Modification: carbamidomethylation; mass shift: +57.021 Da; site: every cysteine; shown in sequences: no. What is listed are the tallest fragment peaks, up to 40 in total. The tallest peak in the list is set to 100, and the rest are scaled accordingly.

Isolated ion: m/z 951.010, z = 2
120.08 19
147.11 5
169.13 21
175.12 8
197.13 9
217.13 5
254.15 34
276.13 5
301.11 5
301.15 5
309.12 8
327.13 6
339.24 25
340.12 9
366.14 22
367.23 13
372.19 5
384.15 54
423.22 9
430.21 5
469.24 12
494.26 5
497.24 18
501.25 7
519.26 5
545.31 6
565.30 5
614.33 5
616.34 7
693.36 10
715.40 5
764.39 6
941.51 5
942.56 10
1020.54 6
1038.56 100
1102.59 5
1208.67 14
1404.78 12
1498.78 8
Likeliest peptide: [Gln->pyro-Glu]-QNTGLPVGLPPEVAAQAQK (secure, 99%)
Modifications: cyclisation to pyroglutamate on the N-terminus | Molecular formula: C84H137N23O27 | Cleavages seen: 9 of 18 | Measured neutral mass: 1900.005 Da
Explained peaks: y10 = 1038.56; b4 = 384.15; int. PVG = 254.15; b4-H2O = 366.14; int. PV-CO = 169.13; b5 = 497.24; y12 = 1208.67; int. GLPV = 367.23; y14 = 1404.78; a5 = 469.24; b7 = 693.36; int. PV = 197.13; int. PPEV = 423.22; b3-H2O = 309.12; y6 = 616.34; b3 = 327.13; y5 = 545.31; int. PPEVAA = 565.30; int. PPEVA = 494.26; y1 = 147.11; y9 = 941.51

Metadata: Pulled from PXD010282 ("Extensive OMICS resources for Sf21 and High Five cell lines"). The study covers Spodoptera frugiperda and Trichoplusia ni. Sample details: strain: Sf21; material: cells; extract: tryptic peptides, high pH reversed-phase prefractionated; method: MaxQuant Andromeda peak list, HCD FTMS. Proteins were cut into peptides with trypsin. Fragments with a clear isotope pattern were recalculated as singly charged ions.